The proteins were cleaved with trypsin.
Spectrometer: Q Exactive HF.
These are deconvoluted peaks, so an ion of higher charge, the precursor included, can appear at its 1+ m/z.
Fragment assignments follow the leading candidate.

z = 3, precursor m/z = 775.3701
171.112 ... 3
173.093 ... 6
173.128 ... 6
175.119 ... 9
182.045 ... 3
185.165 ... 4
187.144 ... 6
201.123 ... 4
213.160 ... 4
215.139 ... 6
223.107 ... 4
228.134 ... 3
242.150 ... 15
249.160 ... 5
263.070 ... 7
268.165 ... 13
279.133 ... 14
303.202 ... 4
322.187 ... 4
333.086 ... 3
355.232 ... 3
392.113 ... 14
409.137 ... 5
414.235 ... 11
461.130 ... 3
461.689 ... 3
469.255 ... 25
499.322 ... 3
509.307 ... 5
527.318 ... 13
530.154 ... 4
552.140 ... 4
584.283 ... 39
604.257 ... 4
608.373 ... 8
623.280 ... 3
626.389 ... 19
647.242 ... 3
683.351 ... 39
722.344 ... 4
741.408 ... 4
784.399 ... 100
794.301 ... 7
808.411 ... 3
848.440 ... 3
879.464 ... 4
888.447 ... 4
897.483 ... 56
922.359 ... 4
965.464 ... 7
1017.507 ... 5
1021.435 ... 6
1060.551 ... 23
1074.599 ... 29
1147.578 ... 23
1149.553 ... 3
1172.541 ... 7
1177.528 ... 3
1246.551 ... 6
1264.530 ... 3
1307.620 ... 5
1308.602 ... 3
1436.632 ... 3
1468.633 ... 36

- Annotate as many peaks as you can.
  - 175.119: y(1)
- 322.187: y(2)
- 469.255: y(3)
- 584.283: y(4)
- 683.351: y(5)
- 784.399: y(6)
- 897.483: y(7)
- 1060.551: y(8)
- 1147.578: y(9)
- 1307.620: y(10)
- 1436.632: y(11)
- 173.093: b(2)
- 414.235: b(4)
- 527.318: b(5)
- 626.389: b(6)
- 741.408: b(7)
- 888.447: b(8)
- 1017.507: b(9)
- 1177.528: b(10)
- 879.464: y(7)-H2O
- 268.165: b(3)-H2O
- 509.307: b(5)-H2O
- 608.373: b(6)-H2O
- 1246.551: b(11)-H2O
- 499.322: a(5)
- 173.128: int. TV-CO
- 185.165: int. LV-CO
- 187.144: int. TL-CO
- 201.123: int. TV
- 213.160: int. LV
- 215.139: int. TL
- 242.150: int. LQ
- 263.070: int. DM(+15.99)
- 355.232: int. LQL
- 392.113: int. DM(+15.99)E
- 552.140: int. DM(+15.99)EC(+57.02)

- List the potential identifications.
  ATLQLVDM(+15.99)EC(+57.02)SYLTVDFFR
ID confidence: confident, 99%

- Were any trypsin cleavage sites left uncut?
  Missed cleavages: none.

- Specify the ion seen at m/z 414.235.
  It is b(4) at m/z 414.235: the first 4 residues (ATLQ), charge 1+.

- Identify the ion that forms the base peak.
  The annotation at m/z 784.399 is y(6), which stands for the last 6 residues (TVDFFR), charge 1+.